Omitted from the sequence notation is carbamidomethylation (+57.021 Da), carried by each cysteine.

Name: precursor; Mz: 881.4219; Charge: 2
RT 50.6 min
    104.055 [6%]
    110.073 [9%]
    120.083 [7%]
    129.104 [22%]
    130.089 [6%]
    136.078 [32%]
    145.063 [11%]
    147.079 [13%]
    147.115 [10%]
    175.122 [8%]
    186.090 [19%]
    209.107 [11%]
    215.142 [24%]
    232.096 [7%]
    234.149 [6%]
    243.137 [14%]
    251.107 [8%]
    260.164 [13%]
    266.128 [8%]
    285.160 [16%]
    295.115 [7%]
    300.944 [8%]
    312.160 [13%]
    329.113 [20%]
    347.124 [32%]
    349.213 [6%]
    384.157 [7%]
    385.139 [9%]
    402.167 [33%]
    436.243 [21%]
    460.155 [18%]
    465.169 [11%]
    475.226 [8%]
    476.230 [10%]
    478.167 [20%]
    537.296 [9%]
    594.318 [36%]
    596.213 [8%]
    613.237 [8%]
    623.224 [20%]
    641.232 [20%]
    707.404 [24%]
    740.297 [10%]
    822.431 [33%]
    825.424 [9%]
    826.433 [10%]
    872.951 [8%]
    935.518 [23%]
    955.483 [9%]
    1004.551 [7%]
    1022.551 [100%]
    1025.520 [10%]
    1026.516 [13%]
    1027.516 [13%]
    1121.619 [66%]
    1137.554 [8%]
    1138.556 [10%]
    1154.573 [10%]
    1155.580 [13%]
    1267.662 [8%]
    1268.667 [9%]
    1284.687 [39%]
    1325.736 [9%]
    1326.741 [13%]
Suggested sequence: SGSDMYVSLDIGTSTTK, probability 0.90
PTMs: none
Protein: Cell division protein FtsA (ftsA, A0A1D2LTL3)
Location: 2-18
Organism: Brochothrix thermosphacta
Measured neutral mass: 1760.829 Da
Explained peaks:
* 1022.551 = y10
* 1121.619 = y11
* 1284.687 = y12
* 594.318 = y6
* 822.431 = y8
* 136.078 = Y immonium
* 347.124 = b4
* 707.404 = y7
* 935.518 = y9
* 129.104 = y1-H2O
* 436.243 = y4
* 623.224 = b6-H2O
* 641.232 = b6
* 329.113 = b4-H2O
* 478.167 = b5
* 460.155 = b5-H2O
* 145.063 = b2
* 147.115 = y1
* 740.297 = b7
* 1268.667 = y12-NH3 M+1
* 537.296 = y5
* 1267.662 = y12-NH3
* 613.237 = a6
* 295.115 = int. MY
* 232.096 = b3
* 104.055 = M immonium
* 130.089 = y1-NH3
* 349.213 = y3

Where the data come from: Protein cleavage by trypsin. For these measurements the instrument was Q Exactive HF-X and fragmentation was done by HCD.